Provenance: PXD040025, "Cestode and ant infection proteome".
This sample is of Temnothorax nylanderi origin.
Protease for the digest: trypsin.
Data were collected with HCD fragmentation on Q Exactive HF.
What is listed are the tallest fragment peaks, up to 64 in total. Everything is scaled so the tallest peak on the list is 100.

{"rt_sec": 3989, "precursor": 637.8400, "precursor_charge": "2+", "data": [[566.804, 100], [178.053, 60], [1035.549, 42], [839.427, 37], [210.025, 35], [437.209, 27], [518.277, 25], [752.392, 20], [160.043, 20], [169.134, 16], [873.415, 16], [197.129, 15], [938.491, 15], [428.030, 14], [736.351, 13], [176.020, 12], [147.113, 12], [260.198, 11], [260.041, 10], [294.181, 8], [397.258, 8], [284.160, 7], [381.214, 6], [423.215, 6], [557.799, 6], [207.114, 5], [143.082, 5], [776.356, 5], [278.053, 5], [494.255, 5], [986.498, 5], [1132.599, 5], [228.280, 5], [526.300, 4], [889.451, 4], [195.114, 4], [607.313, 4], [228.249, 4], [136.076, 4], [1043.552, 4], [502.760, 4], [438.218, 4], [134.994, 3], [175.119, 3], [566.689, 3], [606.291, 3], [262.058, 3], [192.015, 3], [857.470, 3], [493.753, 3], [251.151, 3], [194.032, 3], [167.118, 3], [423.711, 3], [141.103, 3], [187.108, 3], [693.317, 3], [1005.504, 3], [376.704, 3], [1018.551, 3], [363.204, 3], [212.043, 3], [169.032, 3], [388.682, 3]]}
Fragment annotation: 147.113 y1, 260.198 y2, 397.258 y3, 526.300 y4, 752.392 y6, 376.704 y6++, 839.427 y7, 938.491 y8, 1035.549 y9, 518.277 y9++, 1132.599 y10, 566.804 y10++, 143.082 b2, 557.799 y10-H2O++, 167.118 internal PP-CO, 169.134 internal PV-CO, 187.108 internal VS, 195.114 internal PP, 197.129 internal PV, 251.151 internal HL, 284.160 internal PVS, 294.181 internal PPV, 381.214 internal PPVS, 606.291 internal PEEHL, 607.313 internal PPVSPE
Top hit: AAPPVSPEEHLK (prob. 99%)
Chemical formula: C57H91N15O18
Monoisotopic mass: 1273.6667 Da
Intensity explained: 54%
Bond coverage: 9 of 11
Cleavage: one end was not made by the enzyme